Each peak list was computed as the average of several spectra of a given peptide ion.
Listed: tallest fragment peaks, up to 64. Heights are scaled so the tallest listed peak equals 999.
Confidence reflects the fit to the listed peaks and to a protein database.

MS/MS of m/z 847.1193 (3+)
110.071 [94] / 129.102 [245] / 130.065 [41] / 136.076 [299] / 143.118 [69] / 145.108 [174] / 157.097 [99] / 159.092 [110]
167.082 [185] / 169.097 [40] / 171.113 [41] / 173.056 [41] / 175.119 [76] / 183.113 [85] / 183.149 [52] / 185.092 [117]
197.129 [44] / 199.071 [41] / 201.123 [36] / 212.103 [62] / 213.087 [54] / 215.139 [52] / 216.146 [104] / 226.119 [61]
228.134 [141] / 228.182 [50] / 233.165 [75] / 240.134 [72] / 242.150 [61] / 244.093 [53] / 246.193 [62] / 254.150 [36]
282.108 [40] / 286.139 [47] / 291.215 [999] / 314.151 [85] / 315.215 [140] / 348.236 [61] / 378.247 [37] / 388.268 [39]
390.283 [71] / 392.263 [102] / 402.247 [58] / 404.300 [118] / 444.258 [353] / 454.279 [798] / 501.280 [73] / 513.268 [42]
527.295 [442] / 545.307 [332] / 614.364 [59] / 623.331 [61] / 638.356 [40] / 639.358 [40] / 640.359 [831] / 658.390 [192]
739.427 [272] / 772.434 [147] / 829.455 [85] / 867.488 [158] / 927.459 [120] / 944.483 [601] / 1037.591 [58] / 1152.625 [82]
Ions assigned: y1+ at 291.215; y2+ at 454.279; y3+ at 640.359; y4+ at 739.427; y5+ at 867.488; y7+ at 1037.591; b1+ at 216.146; b2+ at 315.215; b3+ at 444.258; b4+ at 545.307; b5+ at 658.390; b6+ at 772.434; b7+ at 829.455; b8+ at 944.483; y3-NH3+ at 623.331; b4-H2O+ at 527.295; b8-NH3+ at 927.459; int GL-CO at 143.118; int PS-CO at 157.097; int PS-H2O at 167.082; int GL at 171.113; int GD at 173.056; int PS at 185.092; int TL-H2O at 197.129; int DP at 213.087; int TL at 215.139; int LN at 228.134; int LQ at 242.150; Y immonium at 136.076; W immonium at 159.092; intact tag at 145.108
Assignment: [+144.1021]-AVETLNGDPSFLNGLQVWYK[+144.1021]
Assignment confidence: 0.99
Other contenders: none
Modified residues: an iTRAQ 4-plex tag on the N-terminus and an iTRAQ 4-plex tag on K20
Formula: C112[13C]6H179N27[15N]2O33
Calculated mass: 2538.3362 Da
Matched intensity: 77%
Order not shown by the fragments: P9-N13, G14-L15

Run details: The specimen is from Plasmodium falciparum. The peptide ions were fragmented by HCD.